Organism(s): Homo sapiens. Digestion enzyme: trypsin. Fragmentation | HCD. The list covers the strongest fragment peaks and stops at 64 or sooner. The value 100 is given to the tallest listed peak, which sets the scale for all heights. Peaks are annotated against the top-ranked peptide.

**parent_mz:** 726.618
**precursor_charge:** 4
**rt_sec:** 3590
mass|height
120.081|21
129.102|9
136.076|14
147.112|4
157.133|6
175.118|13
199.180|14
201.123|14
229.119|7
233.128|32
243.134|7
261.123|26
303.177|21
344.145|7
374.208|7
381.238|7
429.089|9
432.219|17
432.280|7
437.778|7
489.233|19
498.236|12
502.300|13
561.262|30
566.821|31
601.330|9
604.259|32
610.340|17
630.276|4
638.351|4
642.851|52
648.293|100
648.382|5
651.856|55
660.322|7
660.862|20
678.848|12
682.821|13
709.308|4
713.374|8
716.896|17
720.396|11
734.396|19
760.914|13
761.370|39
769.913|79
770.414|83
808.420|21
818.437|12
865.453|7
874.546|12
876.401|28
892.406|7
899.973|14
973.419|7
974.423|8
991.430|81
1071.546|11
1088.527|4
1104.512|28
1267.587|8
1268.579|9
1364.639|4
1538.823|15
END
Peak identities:
m/z 175.118: y1+
m/z 303.177: y2+
m/z 432.219: y3+
m/z 561.262: y4+
m/z 648.293: y5+
m/z 761.370: y6+
m/z 876.401: y7+
m/z 991.430: y8+
m/z 1104.512: y9+
m/z 1267.587: y10+
m/z 1364.639: y11+
m/z 682.821: y11++
m/z 770.414: b13++
m/z 630.276: y5-H2O+
m/z 973.419: y8-H2O+
m/z 201.123: int(LS)
m/z 229.119: int(ID)
m/z 233.128: int(PY-CO)
m/z 243.134: int(LE)
m/z 261.123: int(PY)
m/z 344.145: int(IDD)
m/z 374.208: int(PYI)
m/z 489.233: int(PYID)
m/z 604.259: int(PYIDD)
m/z 120.081: F immonium
m/z 136.076: Y immonium
m/z 974.423: y8-H2O+ M+1
m/z 1268.579: y10+ M+1
Top candidate: [Acetyl]-IIKDHLLEESTFAPYIDDLSEEQR
Certainty: very likely
Could also be: -
Calculated mass: 2902.4236 Da | Intensity explained: 55% | Backbone bonds with an ion: 11 of 23 | Source protein: Reticulon-1 (RTN1, Q16799) | Location: 249-272 | Precursor neutral mass: 2902.443 Da | Order not fixed by the main ion series: I1-A13